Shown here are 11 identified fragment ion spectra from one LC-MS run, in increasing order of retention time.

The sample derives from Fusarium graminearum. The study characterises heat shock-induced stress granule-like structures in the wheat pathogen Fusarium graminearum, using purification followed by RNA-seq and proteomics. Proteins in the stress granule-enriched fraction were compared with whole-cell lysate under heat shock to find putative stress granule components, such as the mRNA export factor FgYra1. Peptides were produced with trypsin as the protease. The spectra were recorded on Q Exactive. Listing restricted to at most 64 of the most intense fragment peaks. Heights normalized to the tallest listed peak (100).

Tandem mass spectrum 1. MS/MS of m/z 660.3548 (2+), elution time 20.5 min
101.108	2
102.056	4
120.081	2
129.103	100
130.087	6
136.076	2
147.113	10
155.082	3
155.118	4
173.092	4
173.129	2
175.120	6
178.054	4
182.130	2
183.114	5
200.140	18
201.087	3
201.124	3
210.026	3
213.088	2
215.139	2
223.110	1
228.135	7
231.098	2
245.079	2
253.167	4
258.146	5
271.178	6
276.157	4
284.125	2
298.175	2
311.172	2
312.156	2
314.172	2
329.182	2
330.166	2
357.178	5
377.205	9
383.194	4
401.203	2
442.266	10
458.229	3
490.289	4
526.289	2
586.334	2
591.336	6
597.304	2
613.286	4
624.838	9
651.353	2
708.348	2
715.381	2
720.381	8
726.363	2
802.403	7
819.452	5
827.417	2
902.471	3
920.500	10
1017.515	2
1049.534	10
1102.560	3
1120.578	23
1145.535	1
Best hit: AKAETVETITEK - almost certain, 99%
Precursor mass error: -2.2 ppm
Explained intensity: 77%
Protein's organism: Gibberella zeae
Fragment matches: 147.113 (y1 +K), 276.157 (y2 +E), 377.205 (y3 +T), 490.289 (y4 +I), 591.336 (y5 +T), 720.381 (y6 +E), 819.452 (y7 +V), 920.500 (y8 +T), 1049.534 (y9 +E), 1120.578 (y10 +A), 624.838 (y11^2 +K), 200.140 (b2 +AK), 271.178 (b3 +A), 129.103 (y1-H2O), 130.087 (y1-NH3), 258.146 (y2-H2O), 1102.560 (y10-H2O), 182.130 (b2-H2O), 183.114 (b2-NH3), 253.167 (b3-H2O), 383.194 (b4-NH3), 651.353 (precursor-H2O^2), 173.092 (AE-CO internal), 173.129 (TV-CO internal), 201.087 (AE internal), 201.124 (TV internal), 213.088 (ET-H2O internal), 215.139 (TI internal), 231.098 (ET internal), 311.172 (KAE-H2O internal), 312.156 (ETV-H2O internal), 329.182 (KAE internal), 330.166 (ETV internal), 401.203 (AETV internal), 101.108 (immonium K), 102.056 (immonium E)

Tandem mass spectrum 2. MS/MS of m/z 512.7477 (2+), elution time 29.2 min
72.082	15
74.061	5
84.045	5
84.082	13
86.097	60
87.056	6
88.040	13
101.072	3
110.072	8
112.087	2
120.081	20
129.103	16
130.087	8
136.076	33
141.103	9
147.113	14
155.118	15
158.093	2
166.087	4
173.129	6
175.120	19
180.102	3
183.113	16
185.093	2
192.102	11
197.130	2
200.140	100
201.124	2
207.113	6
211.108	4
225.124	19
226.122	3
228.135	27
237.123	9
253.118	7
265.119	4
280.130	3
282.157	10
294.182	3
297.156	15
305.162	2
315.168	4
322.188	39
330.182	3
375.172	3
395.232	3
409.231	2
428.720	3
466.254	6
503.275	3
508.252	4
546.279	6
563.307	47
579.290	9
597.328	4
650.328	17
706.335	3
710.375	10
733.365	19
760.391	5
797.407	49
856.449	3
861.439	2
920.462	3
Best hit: NIM(+15.99)AAADFR - almost certain, 99%
Precursor mass error: +0.1 ppm
Explained intensity: 45%
Fragment matches: 175.120 (y1 +R), 322.188 (y2 +F), 508.252 (y4 +AD), 579.290 (y5 +A), 650.328 (y6 +A), 228.135 (b2 +NI), 375.172 (b3 +M(+15.99)), 158.093 (y1-NH3), 305.162 (y2-NH3), 733.365 (y7-CH4SO), 211.108 (b2-NH3), 87.056 (a1), 200.140 (a2), 86.097 (immonium L/I), 88.040 (immonium D), 112.087 (immonium R-NH3), 120.081 (immonium F)

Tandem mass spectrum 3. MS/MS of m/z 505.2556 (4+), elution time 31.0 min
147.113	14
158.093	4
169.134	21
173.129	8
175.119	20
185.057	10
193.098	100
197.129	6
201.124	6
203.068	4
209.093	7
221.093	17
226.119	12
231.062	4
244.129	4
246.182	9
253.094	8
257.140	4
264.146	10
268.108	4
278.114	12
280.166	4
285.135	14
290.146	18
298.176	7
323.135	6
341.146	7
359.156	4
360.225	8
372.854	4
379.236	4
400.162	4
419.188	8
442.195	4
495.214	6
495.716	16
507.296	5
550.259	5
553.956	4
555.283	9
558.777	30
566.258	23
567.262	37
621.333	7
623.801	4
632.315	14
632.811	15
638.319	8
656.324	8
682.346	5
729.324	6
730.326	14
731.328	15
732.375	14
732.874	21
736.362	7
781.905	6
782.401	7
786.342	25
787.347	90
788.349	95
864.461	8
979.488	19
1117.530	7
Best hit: DDKPVTVFHDKDNFNVK - almost certain, 99%
Precursor mass error: +1.4 ppm
Explained intensity: 29%
Protein's organism: Gibberella zeae
Fragment matches: 147.113 (y1 +K), 246.182 (y2 +V), 360.225 (y3 +N), 507.296 (y4 +F), 621.333 (y5 +N), 736.362 (y6 +D), 864.461 (y7 +K), 979.488 (y8 +D), 558.777 (y9^2 +H), 372.854 (y9^3), 632.315 (y10^2 +F), 732.375 (y12^2 +TV), 781.905 (y13^2 +V), 553.956 (y14^3 +P), 231.062 (b2 +DD), 359.156 (b3 +K), 555.283 (b5 +PV), 656.324 (b6 +T), 550.259 (y9-NH3^2), 623.801 (y10-NH3^2), 341.146 (b3-H2O), 638.319 (b6-H2O), 203.068 (a2), 280.166 (PVT-H2O internal), 298.176 (PVT internal), 400.162 (FHD internal), 632.811 (y10^2 iso1), 732.874 (y12^2 iso1), 782.401 (y13^2 iso1)
Probably co-isolated: GYGYFEDR/2 at m/z 503.72, with 175.119 (y1), 221.093 (b2), 278.114 (b3), 290.146 (y2), 419.188 (y3), 566.258 (y4), 729.324 (y5), 786.342 (y6)

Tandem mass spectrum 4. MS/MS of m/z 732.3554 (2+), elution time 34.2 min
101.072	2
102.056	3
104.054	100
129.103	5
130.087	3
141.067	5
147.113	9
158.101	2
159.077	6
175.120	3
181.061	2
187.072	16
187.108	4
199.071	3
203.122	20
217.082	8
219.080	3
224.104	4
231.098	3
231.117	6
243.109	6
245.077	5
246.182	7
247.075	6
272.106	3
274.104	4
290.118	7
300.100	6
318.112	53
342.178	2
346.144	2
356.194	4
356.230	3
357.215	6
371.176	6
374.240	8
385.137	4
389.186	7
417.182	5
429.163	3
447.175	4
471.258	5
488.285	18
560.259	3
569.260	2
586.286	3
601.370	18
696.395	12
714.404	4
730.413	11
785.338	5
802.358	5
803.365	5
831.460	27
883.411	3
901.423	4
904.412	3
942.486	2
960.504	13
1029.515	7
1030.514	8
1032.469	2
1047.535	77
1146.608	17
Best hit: ADMVSETELNQVK - almost certain, 99%
Precursor mass error: -0.8 ppm
Explained intensity: 84%
Fragment matches: 147.113 (y1 +K), 246.182 (y2 +V), 374.240 (y3 +Q), 488.285 (y4 +N), 601.370 (y5 +L), 730.413 (y6 +E), 831.460 (y7 +T), 960.504 (y8 +E), 1047.535 (y9 +S), 1146.608 (y10 +V), 187.072 (b2 +AD), 318.112 (b3 +M), 417.182 (b4 +V), 129.103 (y1-H2O), 130.087 (y1-NH3), 356.230 (y3-H2O), 357.215 (y3-NH3), 471.258 (y4-NH3), 942.486 (y8-H2O), 1030.514 (y9-NH3), 300.100 (b3-H2O), 159.077 (a2), 290.118 (a3), 389.186 (a4), 187.108 (VS internal), 199.071 (SE-H2O internal), 203.122 (MV-CO internal), 217.082 (SE internal), 219.080 (DM-CO internal), 231.098 (ET internal), 231.117 (MV internal), 243.109 (NQ internal), 247.075 (DM internal), 342.178 (NQV internal), 346.144 (DMV internal), 356.194 (LNQ internal), 447.175 (SETE internal), 101.072 (immonium Q), 102.056 (immonium E), 104.054 (immonium M)

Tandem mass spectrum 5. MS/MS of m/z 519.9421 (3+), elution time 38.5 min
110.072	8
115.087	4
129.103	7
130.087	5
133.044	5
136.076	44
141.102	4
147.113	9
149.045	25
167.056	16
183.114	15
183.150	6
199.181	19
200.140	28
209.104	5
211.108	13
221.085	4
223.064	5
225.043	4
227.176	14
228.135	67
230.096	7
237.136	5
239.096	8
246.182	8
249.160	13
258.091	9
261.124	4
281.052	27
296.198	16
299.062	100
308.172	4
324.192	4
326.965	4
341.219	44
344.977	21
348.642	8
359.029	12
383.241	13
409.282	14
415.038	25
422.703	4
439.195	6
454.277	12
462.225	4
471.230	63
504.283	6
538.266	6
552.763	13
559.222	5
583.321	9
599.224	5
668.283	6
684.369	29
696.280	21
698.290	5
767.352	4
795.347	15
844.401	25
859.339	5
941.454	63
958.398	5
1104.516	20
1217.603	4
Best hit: INLIYPC(+57.02)TEAHVK - almost certain, 99%
Precursor mass error: +1.5 ppm
Explained intensity: 61%
Protein's organism: Gibberella zeae
Fragment matches: 147.113 (y1 +K), 246.182 (y2 +V), 383.241 (y3 +H), 454.277 (y4 +A), 583.321 (y5 +E), 684.369 (y6 +T), 844.401 (y7 +C(+57.02)), 422.703 (y7^2), 941.454 (y8 +P), 471.230 (y8^2), 1104.516 (y9 +Y), 552.763 (y9^2), 1217.603 (y10 +I), 228.135 (b2 +IN), 341.219 (b3 +L), 129.103 (y1-H2O), 130.087 (y1-NH3), 462.225 (y8-H2O^2), 211.108 (b2-NH3), 324.192 (b3-NH3), 200.140 (a2), 199.181 (LI-CO internal), 209.104 (AH internal), 227.176 (LI internal), 230.096 (PC(+57.02)-CO internal), 237.136 (HV internal), 258.091 (PC(+57.02) internal), 261.124 (YP internal), 308.172 (AHV internal), 439.195 (TEAH internal), 504.283 (NLIY internal), 559.222 (PC(+57.02)TEA internal), 696.280 (PC(+57.02)TEAH internal), 110.072 (immonium H), 133.044 (immonium C(cam)), 136.076 (immonium Y)

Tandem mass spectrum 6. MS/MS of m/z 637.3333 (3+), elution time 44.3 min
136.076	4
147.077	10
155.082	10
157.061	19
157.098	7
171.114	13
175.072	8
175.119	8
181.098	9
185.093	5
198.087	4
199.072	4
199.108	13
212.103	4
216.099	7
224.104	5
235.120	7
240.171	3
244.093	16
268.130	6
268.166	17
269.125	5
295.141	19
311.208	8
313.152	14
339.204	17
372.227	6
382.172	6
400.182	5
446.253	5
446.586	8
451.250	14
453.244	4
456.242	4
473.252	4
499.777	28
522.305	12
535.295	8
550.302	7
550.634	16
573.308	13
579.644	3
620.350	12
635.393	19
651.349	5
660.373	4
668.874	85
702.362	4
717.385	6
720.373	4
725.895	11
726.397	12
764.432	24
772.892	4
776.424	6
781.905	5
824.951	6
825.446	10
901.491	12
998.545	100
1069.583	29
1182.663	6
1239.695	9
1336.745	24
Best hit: SSSPTNPGLAPHEISFLR - almost certain, 99%
Precursor mass error: +4.5 ppm
Explained intensity: 84%
Protein's organism: Gibberella zeae
Fragment matches: 175.119 (y1 +R), 522.305 (y4 +SFL), 635.393 (y5 +I), 764.432 (y6 +E), 901.491 (y7 +H), 451.250 (y7^2), 998.545 (y8 +P), 499.777 (y8^2), 1069.583 (y9 +A), 535.295 (y9^2), 1182.663 (y10 +L), 1239.695 (y11 +G), 620.350 (y11^2), 1336.745 (y12 +P), 668.874 (y12^2), 725.895 (y13^2 +N), 776.424 (y14^2 +T), 824.951 (y15^2 +P), 550.302 (y15^3), 175.072 (b2 +SS), 717.385 (y13-NH3^2), 157.061 (b2-H2O), 244.093 (b3-H2O), 147.077 (a2), 155.082 (PG internal), 157.098 (SP-CO internal), 171.114 (GL internal), 181.098 (PT-H2O internal), 185.093 (SP internal), 198.087 (TN-H2O internal), 199.108 (PT internal), 212.103 (NP internal), 216.099 (TN internal), 235.120 (PH internal), 268.166 (PGL internal), 269.125 (NPG internal), 295.141 (PTN-H2O internal), 313.152 (PTN internal), 339.204 (PGLA internal), 400.182 (SPTN internal), 726.397 (y13^2 iso1), 825.446 (y15^2 iso1)

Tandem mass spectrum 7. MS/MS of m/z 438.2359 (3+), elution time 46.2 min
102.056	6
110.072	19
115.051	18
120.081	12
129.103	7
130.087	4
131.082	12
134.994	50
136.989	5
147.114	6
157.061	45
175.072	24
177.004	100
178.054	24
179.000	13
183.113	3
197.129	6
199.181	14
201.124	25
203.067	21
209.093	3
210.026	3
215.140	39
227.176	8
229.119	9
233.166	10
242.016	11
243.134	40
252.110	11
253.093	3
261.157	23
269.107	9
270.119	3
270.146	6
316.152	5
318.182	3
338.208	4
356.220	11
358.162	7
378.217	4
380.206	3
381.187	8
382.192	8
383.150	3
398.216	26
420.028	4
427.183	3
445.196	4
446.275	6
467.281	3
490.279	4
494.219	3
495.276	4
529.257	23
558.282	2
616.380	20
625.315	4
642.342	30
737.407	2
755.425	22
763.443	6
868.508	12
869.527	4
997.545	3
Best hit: SDLELLLMHNK - almost certain, 99%
Precursor mass error: +0.2 ppm
Explained intensity: 38%
Protein's organism: Gibberella zeae
Fragment matches: 147.114 (y1 +K), 261.157 (y2 +N), 131.082 (y2^2), 398.216 (y3 +H), 529.257 (y4 +M), 642.342 (y5 +L), 755.425 (y6 +L), 378.217 (y6^2), 868.508 (y7 +L), 997.545 (y8 +E), 203.067 (b2 +SD), 316.152 (b3 +L), 445.196 (b4 +E), 558.282 (b5 +L), 129.103 (y1-H2O), 130.087 (y1-NH3), 380.206 (y3-H2O), 381.187 (y3-NH3), 625.315 (y5-NH3), 490.279 (y8-H2O^2), 427.183 (b4-H2O), 175.072 (a2), 338.208 (LEL-H2O internal), 356.220 (LEL internal), 358.162 (DLE internal), 382.192 (LMH internal), 383.150 (MHN internal), 495.276 (LLMH internal), 102.056 (immonium E), 110.072 (immonium H)

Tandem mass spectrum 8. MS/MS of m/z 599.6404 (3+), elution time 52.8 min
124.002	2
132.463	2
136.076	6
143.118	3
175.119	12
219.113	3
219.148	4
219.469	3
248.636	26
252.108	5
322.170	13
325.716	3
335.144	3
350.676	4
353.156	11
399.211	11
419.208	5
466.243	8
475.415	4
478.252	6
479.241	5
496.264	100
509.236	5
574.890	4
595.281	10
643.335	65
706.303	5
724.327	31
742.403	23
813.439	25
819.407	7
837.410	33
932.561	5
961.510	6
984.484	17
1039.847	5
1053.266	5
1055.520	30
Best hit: TNHLEELFAVFPSHR - almost certain, 99%
Precursor mass error: -0.7 ppm
Explained intensity: 88%
Protein's organism: Gibberella zeae
Fragment matches: 175.119 (y1 +R), 399.211 (y3 +SH), 496.264 (y4 +P), 248.636 (y4^2), 643.335 (y5 +F), 322.170 (y5^2), 742.403 (y6 +V), 813.439 (y7 +A), 353.156 (b3 +TNH), 466.243 (b4 +L), 595.281 (b5 +E), 724.327 (b6 +E), 837.410 (b7 +L), 419.208 (b7^2), 984.484 (b8 +F), 1055.520 (b9 +A), 478.252 (y4-H2O), 479.241 (y4-NH3), 335.144 (b3-H2O), 819.407 (b7-H2O), 219.113 (FA internal), 252.108 (NH internal), 509.236 (HLEE internal)

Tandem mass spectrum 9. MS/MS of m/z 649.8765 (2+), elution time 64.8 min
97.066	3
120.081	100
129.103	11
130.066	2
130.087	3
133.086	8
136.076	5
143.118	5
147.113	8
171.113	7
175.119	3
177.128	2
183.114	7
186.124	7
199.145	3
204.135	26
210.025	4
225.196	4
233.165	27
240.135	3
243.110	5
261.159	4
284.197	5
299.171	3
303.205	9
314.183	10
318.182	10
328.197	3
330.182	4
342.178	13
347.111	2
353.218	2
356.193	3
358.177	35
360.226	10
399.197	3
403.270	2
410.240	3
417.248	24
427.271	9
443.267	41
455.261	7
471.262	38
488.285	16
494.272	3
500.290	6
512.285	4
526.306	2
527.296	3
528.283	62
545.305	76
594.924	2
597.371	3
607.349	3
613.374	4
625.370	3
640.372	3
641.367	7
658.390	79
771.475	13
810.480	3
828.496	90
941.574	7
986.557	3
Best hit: (-17.03)-QVFIGIIGAGGVGK - almost certain, 99%
Precursor mass error: -0.8 ppm
Explained intensity: 85%
Protein's organism: Gibberella zeae
Fragment matches: 147.113 (y1 +K), 204.135 (y2 +G), 303.205 (y3 +V), 360.226 (y4 +G), 417.248 (y5 +G), 488.285 (y6 +A), 545.305 (y7 +G), 658.390 (y8 +I), 771.475 (y9 +I), 828.496 (y10 +G), 941.574 (y11 +I), 358.177 (b3 +(-17.03)-QVF), 471.262 (b4 +I), 528.283 (b5 +G), 641.367 (b6 +I), 129.103 (y1-H2O), 130.087 (y1-NH3), 186.124 (y2-H2O), 183.114 (a2), 330.182 (a3), 443.267 (a4), 500.290 (a5), 613.374 (a6), 143.118 (IG-CO internal), 171.113 (IG internal), 233.165 (FI-CO internal), 243.110 (GAGG internal), 261.159 (FI internal), 284.197 (IGI internal), 299.171 (IGAG internal), 318.182 (FIG internal), 120.081 (immonium F)

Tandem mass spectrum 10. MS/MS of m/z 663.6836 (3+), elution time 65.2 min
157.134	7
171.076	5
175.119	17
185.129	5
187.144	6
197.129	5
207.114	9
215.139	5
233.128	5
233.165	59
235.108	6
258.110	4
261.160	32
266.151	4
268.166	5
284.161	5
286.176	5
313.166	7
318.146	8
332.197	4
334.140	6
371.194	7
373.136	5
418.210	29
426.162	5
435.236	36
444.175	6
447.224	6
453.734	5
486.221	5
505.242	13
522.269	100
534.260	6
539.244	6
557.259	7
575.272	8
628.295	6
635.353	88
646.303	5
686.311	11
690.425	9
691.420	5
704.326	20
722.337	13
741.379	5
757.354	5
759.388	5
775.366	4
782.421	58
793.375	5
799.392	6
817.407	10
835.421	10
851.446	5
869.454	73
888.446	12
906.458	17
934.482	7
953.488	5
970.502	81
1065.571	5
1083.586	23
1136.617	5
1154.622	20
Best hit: LFADSSTIAITSFISPYR - almost certain, 99%
Precursor mass error: +1.7 ppm
Explained intensity: 83%
Protein's organism: Gibberella zeae
Fragment matches: 175.119 (y1 +R), 435.236 (y3 +PY), 522.269 (y4 +S), 635.353 (y5 +I), 782.421 (y6 +F), 869.454 (y7 +S), 970.502 (y8 +T), 1083.586 (y9 +I), 1154.622 (y10 +A), 261.160 (b2 +LF), 332.197 (b3 +A), 447.224 (b4 +D), 534.260 (b5 +S), 722.337 (b7 +ST), 835.421 (b8 +I), 906.458 (b9 +A), 418.210 (y3-NH3), 505.242 (y4-NH3), 851.446 (y7-H2O), 1065.571 (y9-H2O), 1136.617 (y10-H2O), 704.326 (b7-H2O), 817.407 (b8-H2O), 888.446 (b9-H2O), 233.165 (a2), 157.134 (IA-CO internal), 185.129 (IA internal), 187.144 (TI-CO internal), 197.129 (TI-H2O internal), 207.114 (SF-CO internal), 215.139 (TI internal), 235.108 (SF internal), 268.166 (TIA-H2O internal), 286.176 (TIA internal), 334.140 (FAD internal)

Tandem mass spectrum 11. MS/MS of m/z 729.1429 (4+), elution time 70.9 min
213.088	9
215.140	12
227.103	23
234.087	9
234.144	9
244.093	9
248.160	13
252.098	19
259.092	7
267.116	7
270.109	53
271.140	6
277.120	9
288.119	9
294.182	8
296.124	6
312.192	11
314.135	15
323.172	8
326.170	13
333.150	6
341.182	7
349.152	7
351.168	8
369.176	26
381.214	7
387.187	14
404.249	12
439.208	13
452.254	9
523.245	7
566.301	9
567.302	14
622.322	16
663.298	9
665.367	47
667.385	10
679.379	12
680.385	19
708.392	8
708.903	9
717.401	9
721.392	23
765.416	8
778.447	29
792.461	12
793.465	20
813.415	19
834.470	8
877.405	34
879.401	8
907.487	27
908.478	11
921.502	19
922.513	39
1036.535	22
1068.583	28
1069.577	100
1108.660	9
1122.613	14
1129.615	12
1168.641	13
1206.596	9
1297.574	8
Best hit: ETTPEVTTVERPLPLTLEELFNGVTK - highly likely, 90%
Precursor mass error: +1.4 ppm
Explained intensity: 34%
Protein's organism: Gibberella zeae
Fragment matches: 248.160 (y2 +TK), 404.249 (y4 +GV), 665.367 (y6 +FN), 778.447 (y7 +L), 907.487 (y8 +E), 1036.535 (y9 +E), 622.322 (b11^2), 381.214 (y7-NH3^2), 566.301 (y10-H2O^2), 1069.577 (y19-H2O^2), 213.088 (b2-H2O), 314.135 (b3-H2O), 271.140 (NGV internal), 294.182 (PLT-H2O internal), 312.192 (PLT internal), 326.170 (PEV internal)
Probably co-isolated: DPNPVVVLENELMYGQSFPM(+15.99)SEAAQK/4 at m/z 728.10, with 721.392 (b7), 834.470 (b8), 877.405 (y8), 1206.596 (b11)